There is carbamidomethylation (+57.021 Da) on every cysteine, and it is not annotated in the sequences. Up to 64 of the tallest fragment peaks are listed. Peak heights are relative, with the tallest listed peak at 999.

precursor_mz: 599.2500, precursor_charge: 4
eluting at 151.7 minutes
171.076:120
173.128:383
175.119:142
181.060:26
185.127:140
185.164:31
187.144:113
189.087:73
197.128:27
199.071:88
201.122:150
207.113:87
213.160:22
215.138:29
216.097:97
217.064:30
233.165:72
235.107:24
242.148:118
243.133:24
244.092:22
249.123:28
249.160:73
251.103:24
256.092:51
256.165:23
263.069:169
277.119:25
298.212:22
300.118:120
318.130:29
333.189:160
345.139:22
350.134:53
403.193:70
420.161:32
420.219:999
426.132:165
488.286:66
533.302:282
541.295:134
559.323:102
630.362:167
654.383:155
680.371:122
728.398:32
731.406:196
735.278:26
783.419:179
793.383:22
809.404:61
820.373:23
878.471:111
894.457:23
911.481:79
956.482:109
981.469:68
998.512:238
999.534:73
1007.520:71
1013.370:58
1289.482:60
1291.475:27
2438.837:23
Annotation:
| m/z | ion |
|---|---|
| 175.119 | y(1) |
| 333.189 | y(3) |
| 420.219 | y(4) |
| 533.302 | y(5) |
| 680.371 | y(6) |
| 956.482 | y(8) |
| 263.069 | b(2) |
| 426.132 | b(3) |
| 403.193 | y(4)-NH3 |
| 199.071 | b(2)-CH4SO |
Best match: M[Oxidation]DYYDSEHHEDFEFISGTR
Match confidence: fairly confident
Calculated monoisotopic mass: 2392.9543 Da
Precursor mass error: +6.9 ppm
Bonds covered: 8 of 18
Protein: Bifunctional 3'-phosphoadenosine 5'-phosphosulfate synthase 1 (PAPSS1, O43252)
Precursor neutral mass: 2392.971 Da
Residues whose order the peaks leave open: M1-D2, Y4-D11, F12-E13, G17-T18

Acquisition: Material from Homo sapiens was analysed. The sample: method: SILAC spike-in standard, Q Exactive LC-MS/MS. Cleaved with trypsin. Fragmentation: HCD.